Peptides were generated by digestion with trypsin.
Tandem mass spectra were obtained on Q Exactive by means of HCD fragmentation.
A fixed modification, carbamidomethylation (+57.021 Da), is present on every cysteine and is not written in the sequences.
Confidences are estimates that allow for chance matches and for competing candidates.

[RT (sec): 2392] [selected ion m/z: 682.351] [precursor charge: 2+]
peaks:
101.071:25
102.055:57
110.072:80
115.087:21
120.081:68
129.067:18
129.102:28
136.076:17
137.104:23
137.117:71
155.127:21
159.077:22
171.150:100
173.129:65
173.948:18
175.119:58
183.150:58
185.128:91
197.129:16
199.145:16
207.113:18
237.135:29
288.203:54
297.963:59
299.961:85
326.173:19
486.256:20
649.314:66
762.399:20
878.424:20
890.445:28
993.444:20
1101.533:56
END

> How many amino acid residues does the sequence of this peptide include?
The peptide is 12 residues long.

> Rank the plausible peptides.
VVGAM[Oxidation]QLYSVDR[Label:13C(6)15N(4)]
Posterior probability: 99%
Other candidates: none found

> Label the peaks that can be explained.
101.071 (immonium Q), 136.076 (immonium Y), 171.150 (a2), 185.128 (y1), 199.145 (b2), 486.256 (y4), 649.314 (y5), 762.399 (y6), 890.445 (y7)

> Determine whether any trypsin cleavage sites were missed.
Missed sites: 0.

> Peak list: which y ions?
y1, y4, y5, y6 and y7.

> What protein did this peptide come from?
Clathrin heavy chain 2 (CLTCL1, P53675, Homo sapiens), residues 177 to 188 (other genes whose proteins hold it: 1).

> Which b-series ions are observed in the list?
b2.